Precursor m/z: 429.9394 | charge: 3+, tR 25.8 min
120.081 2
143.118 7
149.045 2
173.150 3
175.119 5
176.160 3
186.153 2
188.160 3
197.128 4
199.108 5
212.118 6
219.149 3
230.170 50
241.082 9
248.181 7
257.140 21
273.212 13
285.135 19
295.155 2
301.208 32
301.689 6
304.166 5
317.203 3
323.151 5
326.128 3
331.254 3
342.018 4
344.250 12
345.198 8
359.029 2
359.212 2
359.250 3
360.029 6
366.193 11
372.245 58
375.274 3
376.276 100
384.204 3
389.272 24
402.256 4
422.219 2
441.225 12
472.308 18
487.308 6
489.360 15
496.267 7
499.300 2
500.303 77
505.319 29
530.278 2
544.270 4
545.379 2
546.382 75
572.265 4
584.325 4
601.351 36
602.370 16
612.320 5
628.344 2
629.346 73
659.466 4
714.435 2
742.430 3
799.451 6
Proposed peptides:
- (tmt)-AAQEIGIK(tmt)	weak
- (tmt)-AAQELGIK(tmt)	weak
The I/L forms fit the peaks equally well.
Measured neutral mass: 1286.796 Da
Annotation, taking the likeliest candidate:
- 376.276: y1
- 500.303: b3
- 546.382: y3
- 629.346: b4
- 372.245: b2
- 230.170: whole tag
- 601.351: a4
- 301.208: b1
- 472.308: a3
- 489.360: y2
- 273.212: a1
- 344.250: a2
- 799.451: b6
- 612.320: b4-NH3
- 659.466: y4
- 742.430: b5
- 359.250: y1-NH3
- 714.435: a5

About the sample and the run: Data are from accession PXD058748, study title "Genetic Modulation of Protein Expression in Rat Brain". Organism(s): Rattus norvegicus. Experimental condition: material: whole brain. Cleaved with trypsin. Acquisition details: instrument Orbitrap Fusion, fragmentation HCD.